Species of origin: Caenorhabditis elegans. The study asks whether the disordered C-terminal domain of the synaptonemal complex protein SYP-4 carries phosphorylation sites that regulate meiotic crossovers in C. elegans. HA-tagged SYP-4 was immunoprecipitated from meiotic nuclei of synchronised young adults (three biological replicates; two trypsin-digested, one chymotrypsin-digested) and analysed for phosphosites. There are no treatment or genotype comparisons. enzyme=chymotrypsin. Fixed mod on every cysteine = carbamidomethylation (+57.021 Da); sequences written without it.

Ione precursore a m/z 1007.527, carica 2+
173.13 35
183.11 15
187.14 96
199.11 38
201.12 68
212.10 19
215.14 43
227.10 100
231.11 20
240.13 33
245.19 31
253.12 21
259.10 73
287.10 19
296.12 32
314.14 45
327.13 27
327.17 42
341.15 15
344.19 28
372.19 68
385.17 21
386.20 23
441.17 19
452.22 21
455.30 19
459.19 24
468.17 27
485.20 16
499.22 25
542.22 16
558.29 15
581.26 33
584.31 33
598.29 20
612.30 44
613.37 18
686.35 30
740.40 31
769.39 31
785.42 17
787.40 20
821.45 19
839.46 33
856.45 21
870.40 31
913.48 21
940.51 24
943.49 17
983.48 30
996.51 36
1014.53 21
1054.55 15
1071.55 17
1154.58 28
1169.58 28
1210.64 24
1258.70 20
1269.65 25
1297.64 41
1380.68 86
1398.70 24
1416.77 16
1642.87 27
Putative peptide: ISGNPESAGGIKVTNDGATIL - probable, 90%
Modifications: none
Calculated monoisotopic mass: 2013.0378 Da
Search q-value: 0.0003
From protein: T-complex protein 1 subunit beta (cct-2, P47207)
Organism: Caenorhabditis elegans
Precursor neutral mass: 2013.039 Da
Explained peaks:
* 245.19 = y2
* 1258.70 = y13
* 1416.77 = y15
* 1642.87 = y17
* 201.12 = b2
* 372.19 = b4
* 598.29 = b6
* 870.40 = b10
* 983.48 = b11
* 1210.64 = b13
* 183.11 = b2-H2O
* 240.13 = b3-H2O
* 452.22 = b5-NH3
* 581.26 = b6-NH3
* 173.13 = a2
* 344.19 = a4
* 259.10 = internal SGN
* 287.10 = internal NDG
* 296.12 = internal PES-H2O
* 314.14 = internal PES
* 341.15 = internal NPE
* 385.17 = internal PESA
* 499.22 = internal PESAGG